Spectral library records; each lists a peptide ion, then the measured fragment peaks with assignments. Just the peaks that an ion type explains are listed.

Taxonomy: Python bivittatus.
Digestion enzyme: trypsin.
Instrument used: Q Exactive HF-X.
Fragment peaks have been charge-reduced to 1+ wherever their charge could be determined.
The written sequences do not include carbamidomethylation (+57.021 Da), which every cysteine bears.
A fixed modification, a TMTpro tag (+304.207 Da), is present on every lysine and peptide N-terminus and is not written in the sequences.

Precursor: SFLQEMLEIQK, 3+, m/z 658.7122
120.081 2 immonium F
215.139 5 LE-CO internal
217.137 5 ML-CO internal
225.124 2 LE-H2O internal
233.095 1 EM-CO internal
240.098 2 QE-H2O internal
242.150 4 LQ internal
243.134 9 LE internal
245.132 3 ML internal
258.108 14 QE internal
261.090 2 EM internal
305.214 5 intact tag
371.192 2 LQE internal
374.174 3 EML internal
392.246 5 b_1
451.320 43 y_1
511.320 2 a_2
521.304 2 b_2-H2O
539.315 31 b_2
561.369 10 y_2-H2O
562.352 23 y_2-NH3
579.379 41 y_2
624.404 3 a_3
652.399 58 b_3
692.462 18 y_3
752.462 2 a_4
780.457 46 b_4
803.494 3 y_4-H2O
804.478 1 y_4-NH3
821.505 12 y_4
881.505 4 a_5
892.474 3 b_5-NH3
909.500 100 b_5
934.588 4 y_5
1012.545 3 a_6
1023.517 2 b_6-NH3
1040.541 33 b_6
1153.623 5 b_7
1282.667 7 b_8
Conf.: 0.99

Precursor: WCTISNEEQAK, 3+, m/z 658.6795
184.072 3 SN-H2O internal
200.103 2 QA internal
201.123 2 IS internal
202.082 20 SN internal
216.098 4 NE-CO internal
226.082 8 NE-H2O internal
226.163 5 y_1^2
240.098 13 EQ-H2O internal
241.082 13 EE-H2O internal
244.093 12 NE internal
258.109 4 EQ internal
259.092 7 EE internal
305.215 17 intact tag
313.114 2 SNE-H2O internal
331.125 15 SNE internal
373.136 4 NEE internal
451.320 100 y_1
460.167 3 SNEE internal
463.299 10 a_1
491.294 35 b_1
522.357 99 y_2
623.329 13 a_2
632.406 20 y_3-H2O
633.389 24 y_3-NH3
650.416 37 y_3
651.325 44 b_2
724.378 13 a_3
734.362 44 b_3-H2O
752.372 91 b_3
761.446 8 y_4-H2O
779.459 21 y_4
837.462 16 a_4
847.446 19 b_4-H2O
865.457 51 b_4
890.488 4 y_5-H2O
908.501 6 y_5
924.494 3 a_5
934.478 15 b_5-H2O
952.489 33 b_5
1022.545 2 y_6
1038.536 2 a_6
1048.520 5 b_6-H2O
1066.531 13 b_6
1092.551 2 y_7-NH3
1109.577 6 y_7
1167.577 2 a_7
1178.550 3 b_7-NH3
1195.574 28 b_7
1307.591 4 b_8-NH3
1324.617 6 b_8
Conf.: 0.99

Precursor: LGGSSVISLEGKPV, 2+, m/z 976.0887
215.139 4 y_2
305.214 29 intact tag
390.303 16 a_1
418.299 58 b_1
475.320 8 b_2
532.342 5 b_3
591.379 3 a_4
619.374 12 b_4
647.441 6 y_3
678.411 3 a_5
688.395 3 b_5-H2O
704.463 21 y_4
706.406 14 b_5
732.457 3 LEGK internal
777.479 7 a_6
787.463 7 b_6-H2O
805.474 29 b_6
815.497 2 y_5-H2O
833.505 12 y_5
946.589 2 y_6
987.578 2 b_8-H2O
1005.591 16 b_8
1033.622 18 y_7
1090.679 2 a_9
1100.664 10 b_9-H2O
1118.674 9 b_9
1146.706 9 y_8
1245.773 1 y_9
1247.717 20 b_10
1304.740 9 b_11
1332.809 2 y_10
1476.864 2 y_12
1533.881 9 y_13
1709.046 26 a_12
1720.001 2 b_12-NH3
1737.040 100 b_12
Conf.: 0.99

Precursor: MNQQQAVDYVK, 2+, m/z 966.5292
136.076 5 immonium Y
257.125 2 QQ internal
305.215 32 intact tag
408.260 16 a_1
436.255 46 b_1
451.320 100 y_1
522.305 4 a_2
550.298 26 b_2
550.389 34 y_2
650.362 8 a_3
678.357 36 b_3
713.452 78 y_3
778.421 11 a_4
806.416 47 b_4
828.479 55 y_4
906.477 5 a_5
917.452 5 b_5-NH3
927.547 12 y_5
928.551 12 y_5 isotope
934.475 23 b_5
958.024 8 p-NH3^2
988.489 5 b_6-NH3
998.584 35 y_6
1005.511 68 b_6
1076.586 6 a_7
1104.579 41 b_7
1109.621 11 y_7-NH3
1126.644 14 y_7
1219.605 78 b_8
1237.681 10 y_8-NH3
1254.700 6 y_8
1481.738 37 b_10
1496.804 12 y_10
Conf.: 0.99